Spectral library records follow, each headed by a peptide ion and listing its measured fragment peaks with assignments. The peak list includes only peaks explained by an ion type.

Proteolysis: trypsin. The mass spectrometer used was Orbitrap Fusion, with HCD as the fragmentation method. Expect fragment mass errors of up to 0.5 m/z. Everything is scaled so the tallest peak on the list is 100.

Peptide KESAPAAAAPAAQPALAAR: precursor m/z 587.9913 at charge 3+
175.2	8	y1+
228.1	3	y2-H2O+
240.1	20	b2-H2O+
246.2	3	y2+
257.1	10	b5++
299.7	16	y6++
363.6	10	b8++ or y7++
399.2	9	b9++ or y8++
416.3	4	b4+
430.3	6	y4+
447.9	9	b10++
483.4	32	y10++ or b11++
501.2	9	y5+
584.2	11	b6+
598.3	100	y6+
599.3	23	y6+ M+1
655.3	26	b7+
656.3	6	b7+ M+1
726.3	48	y7+ or b8+
797.4	66	y8+ or b9+
851.4	3	y9-NH3+
868.4	14	y9+
869.5	3	y9+ M+1
965.5	52	y10+ or b11+
1036.4	8	b12+ or y11+
1164.6	3	b13+
1165.6	2	b13+ M+1
Probability: 0.99